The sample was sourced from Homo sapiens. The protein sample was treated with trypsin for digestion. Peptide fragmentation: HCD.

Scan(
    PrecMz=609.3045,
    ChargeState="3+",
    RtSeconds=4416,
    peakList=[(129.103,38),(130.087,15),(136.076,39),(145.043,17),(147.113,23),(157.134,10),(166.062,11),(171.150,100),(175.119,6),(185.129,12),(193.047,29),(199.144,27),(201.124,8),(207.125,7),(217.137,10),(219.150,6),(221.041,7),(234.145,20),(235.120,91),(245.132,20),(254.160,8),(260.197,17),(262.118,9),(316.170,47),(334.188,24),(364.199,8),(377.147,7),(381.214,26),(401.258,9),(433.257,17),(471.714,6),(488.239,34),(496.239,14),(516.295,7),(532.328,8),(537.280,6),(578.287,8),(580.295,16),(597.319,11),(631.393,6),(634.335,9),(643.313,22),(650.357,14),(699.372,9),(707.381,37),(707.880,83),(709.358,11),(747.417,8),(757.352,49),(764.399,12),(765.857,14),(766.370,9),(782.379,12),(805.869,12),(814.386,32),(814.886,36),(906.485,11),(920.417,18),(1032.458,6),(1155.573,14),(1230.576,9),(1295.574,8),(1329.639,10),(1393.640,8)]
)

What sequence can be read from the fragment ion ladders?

Precursor: m/z 609.3045; charge: 3+; neutral mass: 1824.892 Da.

y ions: C-terminus first, starting mass water plus a proton (19.018):
y1 147.113: +128.095 = K
y2 234.145: +87.032 = S
y3 381.214: +147.069 = F
y4 496.239: +115.025 = D
y5 643.313: +147.074 = F
y6 757.352: +114.039 = N
y7 920.417: +163.065 = Y
y 1393.640: +473.223 = a gap that this step does not resolve
MH+ minus the last y ion: 432.26 = a gap that this step does not resolve

b series, read from the N-terminus, beginning at a proton (1.007):
b2 199.144: +198.137 = perhaps V + V
b4 433.257: +234.113 = a gap, perhaps A + Y, or F + S, or H + P
b5 532.328: +99.071 = V
b6 631.393: +99.065 = V
b8 906.485: +275.092 = a gap, perhaps M(+15.99) + Q

That gives {198.137}{234.113}VV{275.092}YNFDFSK; these steps do not settle the rest.

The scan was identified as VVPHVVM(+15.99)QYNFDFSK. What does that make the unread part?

198.137 = VV (calculated 198.137)
234.113 = PH (calculated 234.112)
275.092 = M(+15.99)Q (calculated 275.094)
The peptide's calculated mass is 1824.887 Da.

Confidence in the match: 99%
Assigned peaks: y1-H2O (129.10), y1-NH3 (130.09), imm Y (136.08), y1 (147.11), a2 (171.15), b2 (199.14), y2 (234.15), internal-VPH (334.19), internal-NFD (377.15), y3 (381.21), b4 (433.26), y4 (496.24), b5 (532.33), internal-PHVVM(+15.99) (580.30), b6 (631.39), y5 (643.31), y6 (757.35), y12^2 (765.86), y13-NH3^2 (805.87), y13^2 (814.39), y13^2 M+1 (814.89), b8 (906.49), y7 (920.42), y10-CH4SO (1230.58), y11 (1393.64)